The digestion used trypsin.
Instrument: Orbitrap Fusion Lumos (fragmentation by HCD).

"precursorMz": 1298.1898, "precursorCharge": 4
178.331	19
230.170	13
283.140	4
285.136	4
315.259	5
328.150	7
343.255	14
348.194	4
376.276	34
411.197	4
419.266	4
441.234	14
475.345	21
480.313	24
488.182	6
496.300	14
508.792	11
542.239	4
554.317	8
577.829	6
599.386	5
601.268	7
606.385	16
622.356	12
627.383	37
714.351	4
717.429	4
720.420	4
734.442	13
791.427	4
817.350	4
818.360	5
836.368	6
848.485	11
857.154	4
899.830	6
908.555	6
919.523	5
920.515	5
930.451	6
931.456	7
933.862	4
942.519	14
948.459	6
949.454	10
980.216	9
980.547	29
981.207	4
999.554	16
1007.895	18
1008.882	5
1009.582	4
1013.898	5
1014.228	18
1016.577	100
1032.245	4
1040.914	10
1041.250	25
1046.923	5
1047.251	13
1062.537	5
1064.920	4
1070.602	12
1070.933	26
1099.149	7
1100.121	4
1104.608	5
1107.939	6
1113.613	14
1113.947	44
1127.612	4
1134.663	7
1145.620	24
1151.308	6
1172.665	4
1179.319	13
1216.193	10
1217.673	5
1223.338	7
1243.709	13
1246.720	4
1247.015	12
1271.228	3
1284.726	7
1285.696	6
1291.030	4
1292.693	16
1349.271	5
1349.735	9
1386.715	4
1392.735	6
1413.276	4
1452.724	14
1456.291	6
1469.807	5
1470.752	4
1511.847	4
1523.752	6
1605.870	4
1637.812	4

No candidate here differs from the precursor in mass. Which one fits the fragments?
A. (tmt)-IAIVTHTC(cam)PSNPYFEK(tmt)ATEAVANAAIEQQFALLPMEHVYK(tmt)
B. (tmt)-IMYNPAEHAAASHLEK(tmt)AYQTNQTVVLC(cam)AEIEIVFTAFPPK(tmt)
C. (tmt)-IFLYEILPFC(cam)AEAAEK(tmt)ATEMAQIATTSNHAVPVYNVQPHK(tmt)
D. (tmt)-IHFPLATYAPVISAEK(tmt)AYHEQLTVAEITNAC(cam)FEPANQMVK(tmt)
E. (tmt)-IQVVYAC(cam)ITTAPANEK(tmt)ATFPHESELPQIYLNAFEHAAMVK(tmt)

D - (tmt)-IHFPLATYAPVISAEK(tmt)AYHEQLTVAEITNAC(cam)FEPANQMVK(tmt). Ion types: b and y; matched: 2 for A, 3 for B, 3 for C, 37 for D and 6 for E.

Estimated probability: 99%
Marked peaks: 230.170 is intact tag, 283.140 is int. PAN, 285.136 is int. HF, 315.259 is a1, 343.255 is b1, 376.276 is y1, 411.197 is int. PANQ, 419.266 is b5^2+, 475.345 is y2, 480.313 is b2, 496.300 is b7-18^2+, 508.792 is y7^2+, 542.239 is int. PANQM, 577.829 is b8-18^2+, 599.386 is a3, 606.385 is y3, 622.356 is b9^2+, 627.383 is b3, 720.420 is b11^2+, 734.442 is y4, 848.485 is y5, 899.830 is b20^3+, 908.555 is b6, 919.523 is y6, 920.515 is b15^2+, 942.519 is b21^3+, 980.216 is b22^3+, 980.547 is b22^3+ 13C, 999.554 is y7-17, 1013.898 is b23^3+, 1014.228 is b23^3+ 13C, 1016.577 is y7, 1046.923 is b24^3+, 1047.251 is b24^3+ 13C, 1070.602 is b25^3+, 1070.933 is b25^3+ 13C, 1099.149 is b16^2+, 1113.613 is b26^3+, 1113.947 is b26^3+ 13C, 1127.612 is y8-18, 1134.663 is b17^2+, 1145.620 is y8, 1151.308 is b27^3+, 1172.665 is b8, 1216.193 is b18^2+, 1243.709 is b9, 1284.726 is b19^2+, 1292.693 is y9, 1413.276 is b21^2+, 1452.724 is y10, 1469.807 is b22^2+, 1523.752 is y11, 1637.812 is y12